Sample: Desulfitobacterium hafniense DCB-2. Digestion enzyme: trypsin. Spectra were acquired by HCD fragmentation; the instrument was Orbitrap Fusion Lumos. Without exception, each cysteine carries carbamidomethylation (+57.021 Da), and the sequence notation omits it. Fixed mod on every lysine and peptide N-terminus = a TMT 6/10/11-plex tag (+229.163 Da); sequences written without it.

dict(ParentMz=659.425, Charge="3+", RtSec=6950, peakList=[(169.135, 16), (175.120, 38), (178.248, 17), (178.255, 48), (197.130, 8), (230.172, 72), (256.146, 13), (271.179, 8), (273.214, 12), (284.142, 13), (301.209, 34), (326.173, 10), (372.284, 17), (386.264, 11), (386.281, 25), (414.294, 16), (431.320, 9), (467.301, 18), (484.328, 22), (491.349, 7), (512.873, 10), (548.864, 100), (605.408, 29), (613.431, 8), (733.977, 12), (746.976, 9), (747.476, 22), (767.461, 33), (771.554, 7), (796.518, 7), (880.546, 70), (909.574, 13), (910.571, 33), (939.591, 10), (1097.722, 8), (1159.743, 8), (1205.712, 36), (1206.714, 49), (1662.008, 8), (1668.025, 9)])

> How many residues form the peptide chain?
Number of residues: 13.

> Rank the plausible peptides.
#1 AIKPLDLPWPVLR (prob. 99%)

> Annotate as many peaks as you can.
169.14,int(PV-CO)
175.12,y1
197.13,int(PV)
230.17,whole tag
256.15,int(PW-CO)
271.18,y2-NH3
273.21,a1
284.14,int(PW)
301.21,b1
326.17,int(PLD)
386.28,b3++
414.29,b2
467.30,y4-NH3
484.33,y4
491.35,b5++
548.86,b6++
605.41,b7++
746.98,b9++
767.46,y6
771.55,b3
880.55,y7
1205.71,y10
1206.71,y10 isotope